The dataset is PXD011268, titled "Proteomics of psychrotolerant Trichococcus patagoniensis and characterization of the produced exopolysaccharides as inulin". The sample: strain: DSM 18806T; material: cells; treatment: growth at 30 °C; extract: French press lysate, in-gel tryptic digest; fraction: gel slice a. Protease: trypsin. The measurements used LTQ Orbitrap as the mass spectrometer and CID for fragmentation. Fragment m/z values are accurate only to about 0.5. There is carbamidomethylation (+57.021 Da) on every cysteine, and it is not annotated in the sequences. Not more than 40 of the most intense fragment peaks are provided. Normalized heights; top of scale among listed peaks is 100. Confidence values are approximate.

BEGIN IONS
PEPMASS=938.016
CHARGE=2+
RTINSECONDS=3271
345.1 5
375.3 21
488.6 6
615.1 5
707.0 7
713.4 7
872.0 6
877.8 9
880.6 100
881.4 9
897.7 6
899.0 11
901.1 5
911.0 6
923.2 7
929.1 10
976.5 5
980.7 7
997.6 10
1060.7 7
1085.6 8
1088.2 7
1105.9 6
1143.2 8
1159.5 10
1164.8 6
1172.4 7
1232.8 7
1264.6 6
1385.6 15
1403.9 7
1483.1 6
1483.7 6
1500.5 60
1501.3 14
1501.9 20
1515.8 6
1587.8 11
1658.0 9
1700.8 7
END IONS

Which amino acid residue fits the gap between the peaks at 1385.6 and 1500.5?
The difference is 114.9, which corresponds to aspartate (D), residue mass 115.0.

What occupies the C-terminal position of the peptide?
R, arginine.

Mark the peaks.
ion	m/z
y16^2	880.6
b14	1500.5
y3	375.3
b13	1385.6
b15	1587.8
p-18^2	929.1
b11	1159.5
y9	997.6
b16	1700.8
y13^2	707.0
y9-17	980.7
y12-17	1264.6
b14-17	1483.7

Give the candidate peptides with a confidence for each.
DIFSMGARPIAILDSLR - 99%

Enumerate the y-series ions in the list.
y3, y9, y13 and y16.

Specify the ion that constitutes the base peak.
The signal at m/z 880.6 is annotated y16^2: the last 16 residues (IFSMGARPIAILDSLR), charge 2+.